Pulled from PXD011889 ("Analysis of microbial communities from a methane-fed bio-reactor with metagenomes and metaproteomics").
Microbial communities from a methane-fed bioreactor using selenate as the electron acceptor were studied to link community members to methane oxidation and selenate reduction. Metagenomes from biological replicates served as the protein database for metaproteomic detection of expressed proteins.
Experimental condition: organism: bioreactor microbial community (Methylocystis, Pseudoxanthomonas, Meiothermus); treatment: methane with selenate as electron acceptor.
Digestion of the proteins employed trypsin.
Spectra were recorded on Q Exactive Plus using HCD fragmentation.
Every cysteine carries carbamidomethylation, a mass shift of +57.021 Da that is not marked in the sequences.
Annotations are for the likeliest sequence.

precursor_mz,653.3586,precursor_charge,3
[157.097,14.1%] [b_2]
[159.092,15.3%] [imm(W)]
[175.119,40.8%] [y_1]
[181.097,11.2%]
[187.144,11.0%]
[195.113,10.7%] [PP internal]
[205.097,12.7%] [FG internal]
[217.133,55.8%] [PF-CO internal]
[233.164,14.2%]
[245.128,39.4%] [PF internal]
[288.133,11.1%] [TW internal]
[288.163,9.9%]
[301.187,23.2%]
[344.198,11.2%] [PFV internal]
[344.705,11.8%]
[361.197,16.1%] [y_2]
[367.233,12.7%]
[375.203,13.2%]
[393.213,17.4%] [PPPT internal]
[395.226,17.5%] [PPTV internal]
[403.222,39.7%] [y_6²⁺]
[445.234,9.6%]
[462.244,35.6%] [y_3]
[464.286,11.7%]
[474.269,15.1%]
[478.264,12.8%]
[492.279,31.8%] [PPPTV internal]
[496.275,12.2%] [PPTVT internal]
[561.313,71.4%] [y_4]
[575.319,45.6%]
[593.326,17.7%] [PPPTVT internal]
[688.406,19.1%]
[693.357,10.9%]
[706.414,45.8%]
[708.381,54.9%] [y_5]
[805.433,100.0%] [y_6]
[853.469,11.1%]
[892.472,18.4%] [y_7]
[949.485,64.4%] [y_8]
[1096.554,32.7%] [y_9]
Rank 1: GVPPPTVTLFGSPFVTWR 0.99
Modifications: none; Elemental formula: C95H140N22O23; Calculated mass: 1957.0462 Da; Explained intensity: 72%; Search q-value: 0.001; Stretches of unproven order: G1-V2, P3-L9